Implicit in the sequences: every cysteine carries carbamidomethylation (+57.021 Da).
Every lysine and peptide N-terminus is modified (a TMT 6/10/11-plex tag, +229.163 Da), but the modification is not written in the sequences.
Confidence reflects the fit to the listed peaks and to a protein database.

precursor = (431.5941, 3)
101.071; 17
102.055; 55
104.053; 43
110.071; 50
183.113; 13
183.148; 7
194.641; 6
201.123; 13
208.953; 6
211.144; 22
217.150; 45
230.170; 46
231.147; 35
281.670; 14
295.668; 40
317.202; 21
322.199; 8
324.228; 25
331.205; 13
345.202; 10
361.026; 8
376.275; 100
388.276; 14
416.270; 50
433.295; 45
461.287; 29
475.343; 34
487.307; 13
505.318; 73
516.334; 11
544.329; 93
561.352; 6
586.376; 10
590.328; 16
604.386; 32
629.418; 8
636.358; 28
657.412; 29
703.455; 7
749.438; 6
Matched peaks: [(376.28, "y1 +K"), (505.32, "y2 +E"), (636.36, "y3 +M"), (749.44, "y4 +L"), (317.20, "b1 +S"), (416.27, "b2 +V"), (544.33, "b3 +Q"), (657.41, "b4 +L"), (487.31, "y2-H2O"), (388.28, "a2"), (516.33, "a3"), (629.42, "a4"), (101.07, "imm Q"), (102.06, "imm E"), (104.05, "imm M"), (230.17, "whole tag")]
Likeliest peptide: SVQLMEK, near certain, 99%
Modifications: only the fixed ones | Chemical formula: C51[13C]8H103N11[15N]2O16S | Precursor mass error: +2.3 ppm | Intensity explained: 55% | Bonds covered: 6 of 6 | Observed mass: 1291.760 Da | Residues the ladder does not order: none

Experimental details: Sample organism: Bos taurus. Conditions of this sample: material: serum; time: 12-24 h after calving; mixed groups: retained placenta and physiologic puerperium samples plus pooled internal standard. The proteins were cleaved with trypsin. The mass spectrometer used for acquisition was Q Exactive.